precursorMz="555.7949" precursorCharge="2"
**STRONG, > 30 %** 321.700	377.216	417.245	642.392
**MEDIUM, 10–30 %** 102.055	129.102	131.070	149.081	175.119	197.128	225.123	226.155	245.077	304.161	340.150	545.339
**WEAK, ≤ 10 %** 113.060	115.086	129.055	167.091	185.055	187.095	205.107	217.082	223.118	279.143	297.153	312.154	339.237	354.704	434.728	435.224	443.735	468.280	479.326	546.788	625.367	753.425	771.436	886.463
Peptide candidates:
#1 [Gln->pyro-Glu]-QLDEPKLER	99%
Modifications: cyclisation to pyroglutamate on the N-terminus
Precursor mass error: +3.2 ppm
Bonds covered: 7 of 8
Source protein: Eukaryotic translation initiation factor 4B (EIF4B, P23588)
Interpreted peaks:
ion	m/z
y1	175.119
y2	304.161
y3	417.245
y4	545.339
y5	642.392
y5^2	321.700
y6	771.436
y7	886.463
y7^2	443.735
b2	225.123
b3	340.150
y5-NH3	625.367
y6-H2O	753.425
y6-H2O^2	377.216
y7-H2O^2	434.728
y7-NH3^2	435.224
a2	197.128
a3	312.154
precursor-H2O^2	546.788
int(DE-CO)	217.082
int(PK)	226.155
int(DE)	245.077
int(PKL)	339.237
int(EPKL)	468.280
immonium E	102.055

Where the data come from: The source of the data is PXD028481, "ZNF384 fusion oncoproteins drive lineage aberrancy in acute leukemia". Sample source (organism): Homo sapiens. Experimental condition: extract: RIME chromatin immunoprecipitation. Digested with trypsin. Peptides were fragmented with HCD and the spectra were recorded on Q Exactive.